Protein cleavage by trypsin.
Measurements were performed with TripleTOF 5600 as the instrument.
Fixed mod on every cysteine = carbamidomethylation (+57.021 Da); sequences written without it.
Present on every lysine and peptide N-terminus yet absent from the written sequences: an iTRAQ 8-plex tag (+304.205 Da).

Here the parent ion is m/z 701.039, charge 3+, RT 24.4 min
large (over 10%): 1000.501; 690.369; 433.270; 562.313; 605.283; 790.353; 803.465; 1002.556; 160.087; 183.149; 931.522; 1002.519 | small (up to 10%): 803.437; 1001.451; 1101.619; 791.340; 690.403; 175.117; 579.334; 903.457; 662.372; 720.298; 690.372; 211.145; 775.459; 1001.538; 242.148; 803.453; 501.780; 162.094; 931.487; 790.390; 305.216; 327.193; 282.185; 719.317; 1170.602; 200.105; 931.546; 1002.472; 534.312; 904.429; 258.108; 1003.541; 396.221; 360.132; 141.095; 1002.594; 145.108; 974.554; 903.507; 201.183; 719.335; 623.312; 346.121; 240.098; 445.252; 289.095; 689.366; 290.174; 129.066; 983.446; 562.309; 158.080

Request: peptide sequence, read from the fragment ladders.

Charge 3+ and m/z 701.039 put the neutral mass of the precursor at 2100.095 Da.

Stepping through the y ions from the C-terminus, beginning from water plus a proton (19.018):
y1 175.117: +156.099 = R
y 445.252: +270.135 = a mass that would fit N + R
y 605.283: +160.031 = C(+57.02)
y 719.317: +114.034 = N
y 790.353: +71.036 = A
y 1000.501: +210.148 = a mass that would fit L/I + P
y 1170.602: +170.101 = a mass that would fit A + V, or G + L/I
Beyond the last y ion, up to the whole peptide (MH+): 930.50 = an unassigned stretch

b ladder, read from the N-terminal end, beginning with a proton (1.007):
b1 433.270: +432.263 = Q with the terminal +304.21
b2 562.313: +129.043 = E
b3 690.372: +128.059 = Q
b4 803.453: +113.081 = L/I
b5 931.522: +128.069 = Q
b6 1002.556: +71.034 = A
b7 1101.619: +99.063 = V

These steps get as far as QEQLQAV<gap 210.148>ANC<gap 270.135>R, leaving the gaps open. Read L as L or I.

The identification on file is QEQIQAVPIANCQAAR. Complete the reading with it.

Gap 210.148 -> PI (210.137)
Gap 270.135 -> QAA (270.133)
Total: 2100.105 Da calculated, 2100.095 Da from the precursor.

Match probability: 0.99
Peak identities:
y1	175.117
y4	445.252
y5	605.283
y6	719.317
y7	790.353
y8	903.457
y9	1000.501
y11	1170.602
b1	433.270
b2	562.313
b3	690.372
b4	803.453
b5	931.522
b6	1002.556
b7	1101.619
a2	534.312
a3	662.372
a4	775.459
a6	974.554
PI-CO internal	183.149
QA internal	200.105
PI internal	211.145
EQ-H2O internal	240.098
QI internal	242.148
EQ internal	258.108
CQ internal	289.095
CQA internal	360.132
QAVP internal	396.221